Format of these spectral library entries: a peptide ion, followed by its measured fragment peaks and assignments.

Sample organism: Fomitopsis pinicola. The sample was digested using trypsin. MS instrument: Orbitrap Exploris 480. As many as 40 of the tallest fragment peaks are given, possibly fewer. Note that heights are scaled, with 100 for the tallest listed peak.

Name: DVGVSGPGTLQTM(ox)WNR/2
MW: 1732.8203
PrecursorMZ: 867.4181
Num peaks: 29
129.102 11
137.876 7
157.098 7
176.017 8
187.107 20 a2
215.103 16 b2
226.530 30
226.562 100
243.132 16
272.124 54 b3
475.254 7
484.821 7
610.309 8 y10^2
610.807 12 y10^2 M+1
639.314 8
659.329 9 y5-CH4SO
851.388 13 y6
900.464 8
964.479 10 y7
965.485 10 y7 M+1
1065.520 8 y8
1155.579 9
1212.626 15 y11-CH4SO
1219.589 13 y10
1220.570 12
1276.620 12 y11
1299.643 30 y12-CH4SO
1300.663 13
1363.634 26 y12
Posterior probability: 99%